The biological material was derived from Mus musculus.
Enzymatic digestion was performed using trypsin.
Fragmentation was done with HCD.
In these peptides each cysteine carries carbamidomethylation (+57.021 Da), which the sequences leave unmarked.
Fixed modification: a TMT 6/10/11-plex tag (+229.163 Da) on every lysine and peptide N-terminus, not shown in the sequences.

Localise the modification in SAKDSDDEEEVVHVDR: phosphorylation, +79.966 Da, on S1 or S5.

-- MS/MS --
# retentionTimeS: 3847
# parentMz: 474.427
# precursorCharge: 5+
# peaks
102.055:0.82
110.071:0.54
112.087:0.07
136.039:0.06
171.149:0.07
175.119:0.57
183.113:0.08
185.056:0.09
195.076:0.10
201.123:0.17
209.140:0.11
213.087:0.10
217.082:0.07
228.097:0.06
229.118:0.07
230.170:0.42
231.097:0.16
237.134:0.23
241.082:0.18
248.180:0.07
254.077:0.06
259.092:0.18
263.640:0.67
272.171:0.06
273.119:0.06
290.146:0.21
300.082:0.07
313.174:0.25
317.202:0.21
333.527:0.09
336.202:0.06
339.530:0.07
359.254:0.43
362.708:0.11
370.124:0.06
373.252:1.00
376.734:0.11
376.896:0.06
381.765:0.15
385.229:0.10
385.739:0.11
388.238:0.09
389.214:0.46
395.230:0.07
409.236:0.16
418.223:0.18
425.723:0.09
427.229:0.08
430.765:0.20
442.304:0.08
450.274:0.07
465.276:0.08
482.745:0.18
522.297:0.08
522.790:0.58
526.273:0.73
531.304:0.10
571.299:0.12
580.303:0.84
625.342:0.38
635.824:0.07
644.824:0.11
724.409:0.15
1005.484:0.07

b1 at 317.202, b3²⁺ at 373.252 and b4²⁺ at 430.765 can be explained by S5 but not by S1. The modified site is S5, giving SAKDS[Phospho]DDEEEVVHVDR.

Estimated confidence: very strong, 99%
Peak assignments:
373.252  b3²⁺
580.303  b7-H3PO4²⁺
102.055  imm. E
526.273  y4
263.640  y4²⁺
522.790  b6-H3PO4²⁺
175.119  y1
110.071  imm. H
389.214  y3
230.170  intact tag
625.342  y5
313.174  y5²⁺
237.134  int VH
317.202  b1
290.146  y2
430.765  b4²⁺
418.223  y7-H2O²⁺
482.745  y8-H2O²⁺
259.092  int EE
241.082  int EE-H2O
201.123  int EV-CO
231.097  int EE-CO
724.409  y6
644.824  b8-H3PO4²⁺
209.140  int VH-CO
362.708  y6²⁺
388.238  b2
427.229  y7²⁺
465.276  b5-H3PO4²⁺
112.087  imm. R-NH3
229.118  int EV
336.202  int VVH
273.119  y2-NH3